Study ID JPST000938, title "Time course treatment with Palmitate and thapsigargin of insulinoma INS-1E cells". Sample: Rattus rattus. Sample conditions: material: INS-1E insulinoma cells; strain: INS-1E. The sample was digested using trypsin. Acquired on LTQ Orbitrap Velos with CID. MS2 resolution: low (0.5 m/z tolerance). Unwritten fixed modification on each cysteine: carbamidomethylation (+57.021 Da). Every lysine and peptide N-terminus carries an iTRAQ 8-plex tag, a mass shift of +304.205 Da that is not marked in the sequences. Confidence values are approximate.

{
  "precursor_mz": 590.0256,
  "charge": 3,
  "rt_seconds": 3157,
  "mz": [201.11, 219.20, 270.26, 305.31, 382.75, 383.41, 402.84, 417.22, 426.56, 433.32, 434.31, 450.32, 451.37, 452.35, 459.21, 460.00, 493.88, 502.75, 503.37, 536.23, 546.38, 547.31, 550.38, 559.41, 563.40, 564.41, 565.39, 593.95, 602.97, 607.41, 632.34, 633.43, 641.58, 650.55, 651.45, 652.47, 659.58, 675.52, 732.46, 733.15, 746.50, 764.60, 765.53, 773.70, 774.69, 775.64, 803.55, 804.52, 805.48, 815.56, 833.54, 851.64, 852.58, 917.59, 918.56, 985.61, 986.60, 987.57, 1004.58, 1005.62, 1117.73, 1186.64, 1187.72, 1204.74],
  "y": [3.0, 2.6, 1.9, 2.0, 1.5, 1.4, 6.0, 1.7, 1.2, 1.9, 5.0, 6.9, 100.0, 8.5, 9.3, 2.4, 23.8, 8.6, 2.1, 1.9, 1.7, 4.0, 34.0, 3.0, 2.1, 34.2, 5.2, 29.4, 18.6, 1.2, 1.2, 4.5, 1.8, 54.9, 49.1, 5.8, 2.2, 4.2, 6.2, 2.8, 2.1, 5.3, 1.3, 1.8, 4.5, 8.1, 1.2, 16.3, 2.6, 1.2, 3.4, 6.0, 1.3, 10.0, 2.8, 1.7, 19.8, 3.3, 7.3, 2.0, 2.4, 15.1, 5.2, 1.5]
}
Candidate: ELQELSLSIK [near certain, 99%]
PTMs: only the fixed ones
Calculated monoisotopic mass: 1767.0603 Da
Share of listed intensity explained: 82%
Bond coverage: 7 of 9
Residues the ladder does not order: E1-Q3
Matched peaks:
451.37: y(1) +K
564.41: y(2) +I
651.45: y(3) +S
764.60: y(4) +L
851.64: y(5) +S
675.52: b(3) +ELQ
804.52: b(4) +E
917.59: b(5) +L
459.21: b(5)^2
1004.58: b(6) +S
502.75: b(6)^2
1117.73: b(7) +L
559.41: b(7)^2
1204.74: b(8) +S
633.43: y(3)-18
746.50: y(4)-18
833.54: y(5)-18
450.32: b(5)-18^2
986.60: b(6)-18
493.88: b(6)-18^2
550.38: b(7)-18^2
1186.64: b(8)-18
593.95: b(8)-18^2
650.55: b(9)-18^2
452.35: y(1) isotope
565.39: y(2) isotope
652.47: y(3) isotope
765.53: y(4) isotope
805.48: b(4) isotope
852.58: y(5) isotope
918.56: b(5) isotope
1005.62: b(6) isotope